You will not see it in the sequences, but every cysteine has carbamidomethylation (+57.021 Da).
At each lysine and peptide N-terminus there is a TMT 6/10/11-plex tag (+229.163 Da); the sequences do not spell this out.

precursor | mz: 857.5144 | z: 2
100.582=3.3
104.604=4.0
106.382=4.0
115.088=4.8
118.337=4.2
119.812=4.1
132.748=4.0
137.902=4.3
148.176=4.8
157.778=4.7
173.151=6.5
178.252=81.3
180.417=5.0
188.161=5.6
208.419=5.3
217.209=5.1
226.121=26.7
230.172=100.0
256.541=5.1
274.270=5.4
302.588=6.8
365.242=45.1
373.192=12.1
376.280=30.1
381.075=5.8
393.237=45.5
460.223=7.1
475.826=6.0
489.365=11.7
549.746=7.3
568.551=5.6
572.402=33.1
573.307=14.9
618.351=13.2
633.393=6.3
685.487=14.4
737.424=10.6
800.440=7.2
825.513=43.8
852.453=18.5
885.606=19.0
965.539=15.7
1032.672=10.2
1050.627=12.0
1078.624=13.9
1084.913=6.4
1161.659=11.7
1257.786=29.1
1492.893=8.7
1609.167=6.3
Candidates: {"YPQFSLIM(ox)IK": 0.99}
PTMs: oxidation on M8
Theoretical neutral mass: 1712.9941 Da
Precursor mass error: +11.7 ppm
Observed mass: 1713.014 Da
Order taken from the database: P2-Q3, F4-S5
Peak annotations: tag ion 230.172, a1 365.242, int. PQF 373.192, y1 376.280, b1 393.237, int. PQFS 460.223, y2 489.365, y3-CH4SO 572.402, int. PQFSL 573.307, b3 618.351, y4-CH4SO 685.487, prec-CH4SO 2+ 825.513, b5 852.453, y6-CH4SO 885.606, b6 965.539, y7-CH4SO 1032.672, a7 1050.627, b7 1078.624, b8-CH4SO 1161.659, y9-CH4SO 1257.786

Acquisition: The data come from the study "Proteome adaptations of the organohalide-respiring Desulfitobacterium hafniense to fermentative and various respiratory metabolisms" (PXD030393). The biological material was derived from Desulfitobacterium hafniense DCB-2. Recorded for this sample: strain: DCB-2; material: cells; extract: OFF-Gel peptide fraction; fraction: 12. The protein sample was treated with trypsin for digestion. MS/MS on Orbitrap Fusion Lumos, fragmentation by HCD.